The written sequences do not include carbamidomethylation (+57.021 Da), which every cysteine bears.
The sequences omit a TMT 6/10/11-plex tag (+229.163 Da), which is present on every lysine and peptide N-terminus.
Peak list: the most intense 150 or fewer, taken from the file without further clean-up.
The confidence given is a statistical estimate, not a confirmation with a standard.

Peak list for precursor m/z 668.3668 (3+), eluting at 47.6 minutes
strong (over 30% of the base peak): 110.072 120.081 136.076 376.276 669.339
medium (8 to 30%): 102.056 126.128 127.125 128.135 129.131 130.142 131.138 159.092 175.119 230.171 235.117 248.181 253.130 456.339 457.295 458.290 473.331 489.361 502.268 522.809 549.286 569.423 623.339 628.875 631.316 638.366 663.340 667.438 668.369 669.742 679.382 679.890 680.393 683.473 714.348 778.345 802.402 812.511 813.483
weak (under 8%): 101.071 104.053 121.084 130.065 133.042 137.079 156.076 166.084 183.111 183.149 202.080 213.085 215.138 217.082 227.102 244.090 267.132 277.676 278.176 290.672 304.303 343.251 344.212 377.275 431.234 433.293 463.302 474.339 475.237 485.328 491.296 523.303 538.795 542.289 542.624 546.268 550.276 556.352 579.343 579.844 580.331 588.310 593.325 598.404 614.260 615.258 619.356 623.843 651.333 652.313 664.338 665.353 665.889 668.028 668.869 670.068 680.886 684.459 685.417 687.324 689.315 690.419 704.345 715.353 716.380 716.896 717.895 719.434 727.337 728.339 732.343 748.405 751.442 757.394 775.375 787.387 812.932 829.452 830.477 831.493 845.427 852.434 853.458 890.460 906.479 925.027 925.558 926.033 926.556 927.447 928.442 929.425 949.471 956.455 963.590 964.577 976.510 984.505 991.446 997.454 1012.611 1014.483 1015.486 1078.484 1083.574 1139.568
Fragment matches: 175.119 -> y1 +R; 431.234 -> y4 +NAA; 502.268 -> y5 +A; 631.316 -> y6 +E; 778.345 -> y7 +M[Oxidation]; 991.446 -> y9 +NV; 1078.484 -> y10 +S; 343.251 -> b1 +L; 456.339 -> b2 +I; 569.423 -> b3 +I; 683.473 -> b4 +N; 812.511 -> b5 +E; 1012.611 -> b7 +LS; 652.313 -> y12-NH3++; 668.369 -> prec+++; 102.056 -> imm(E); 104.053 -> imm(M); 230.171 -> intact tag; 126.128 -> reporter; 127.125 -> reporter; 128.135 -> reporter; 129.131 -> reporter; 130.142 -> reporter; 131.138 -> reporter
Possible identities:
1. LIINELSNVM[Oxidation]EANAAR | high, 99%
Molecular formula: C82[13C]4H148N23[15N]O28S | Theoretical neutral mass: 2002.0720 Da | Precursor error: +3.3 ppm | Share of listed intensity explained: 27% | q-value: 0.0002 | Organism: Rattus norvegicus | Measured neutral mass: 2002.079 Da | Order not shown by the fragments: N8-V9, N13-A15

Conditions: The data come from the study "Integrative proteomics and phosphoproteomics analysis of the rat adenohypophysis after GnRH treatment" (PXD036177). Taxonomy: Rattus norvegicus. The digest was prepared with trypsin. For these measurements the instrument was Q Exactive HF and fragmentation was done by HCD.